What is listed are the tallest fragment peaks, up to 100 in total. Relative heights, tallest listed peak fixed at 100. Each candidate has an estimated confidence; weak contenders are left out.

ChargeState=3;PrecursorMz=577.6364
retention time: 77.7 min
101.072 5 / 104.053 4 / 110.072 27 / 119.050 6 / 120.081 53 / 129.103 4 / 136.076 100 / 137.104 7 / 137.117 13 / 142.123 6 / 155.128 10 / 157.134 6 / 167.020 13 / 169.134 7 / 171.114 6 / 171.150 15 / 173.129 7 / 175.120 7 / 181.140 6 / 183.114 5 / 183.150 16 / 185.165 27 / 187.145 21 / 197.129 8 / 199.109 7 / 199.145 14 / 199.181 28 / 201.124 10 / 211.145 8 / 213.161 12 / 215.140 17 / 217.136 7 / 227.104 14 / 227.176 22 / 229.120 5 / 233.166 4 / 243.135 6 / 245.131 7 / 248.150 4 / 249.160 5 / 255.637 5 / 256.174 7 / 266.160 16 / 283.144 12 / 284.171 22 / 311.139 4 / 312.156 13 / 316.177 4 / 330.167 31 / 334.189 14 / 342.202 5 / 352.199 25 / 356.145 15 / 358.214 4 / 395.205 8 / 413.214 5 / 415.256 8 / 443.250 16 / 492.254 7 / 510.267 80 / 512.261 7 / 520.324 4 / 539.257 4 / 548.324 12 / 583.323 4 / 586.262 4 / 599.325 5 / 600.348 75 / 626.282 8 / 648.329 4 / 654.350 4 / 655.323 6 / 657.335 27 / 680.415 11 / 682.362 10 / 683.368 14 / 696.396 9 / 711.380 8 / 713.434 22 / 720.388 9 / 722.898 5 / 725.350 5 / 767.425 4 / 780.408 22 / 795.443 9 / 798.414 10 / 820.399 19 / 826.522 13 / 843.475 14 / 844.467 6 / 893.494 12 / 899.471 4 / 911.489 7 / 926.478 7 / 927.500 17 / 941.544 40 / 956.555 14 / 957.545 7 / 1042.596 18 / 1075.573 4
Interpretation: ITHPVYSLYFPEEK(+8) (99%)
Precursor error: +3.9 ppm
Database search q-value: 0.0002
Protein: Translocation protein SEC63 homolog (SEC63, Q9UGP8)
Location: 634-647
Species: Homo sapiens
Measured neutral mass: 1729.887 Da
Order not fixed by the main ion series: I1-T2, P4-V5
Labelled peaks: 155.128 = y_1+; 284.171 = y_2+; 413.214 = y_3+; 510.267 = y_4+; 255.637 = y_4++; 657.335 = y_5+; 820.399 = y_6+; 215.140 = b_2+; 352.199 = b_3+; 548.324 = b_5+; 711.380 = b_6+; 798.414 = b_7+; 137.117 = y_1-H2O+; 266.160 = y_2-H2O+; 395.205 = y_3-H2O+; 492.254 = y_4-H2O+; 197.129 = b_2-H2O+; 334.189 = b_3-H2O+; 780.408 = b_7-H2O+; 893.494 = b_8-H2O+; 187.145 = a_2+; 520.324 = a_5+; 356.145 = int(PEE); 110.072 = imm(H); 120.081 = imm(F); 136.076 = imm(Y)

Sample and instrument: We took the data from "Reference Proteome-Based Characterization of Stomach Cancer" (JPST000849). The sample material stems from Homo sapiens. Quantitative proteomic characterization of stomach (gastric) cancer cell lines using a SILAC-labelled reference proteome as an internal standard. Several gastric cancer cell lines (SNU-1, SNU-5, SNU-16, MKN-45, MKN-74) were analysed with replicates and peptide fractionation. Sample conditions: strain: SNU-16; material: cells; health: stomach cancer; fraction: fraction 6. Protease: trypsin. For these measurements the instrument was Q Exactive and fragmentation was done by HCD.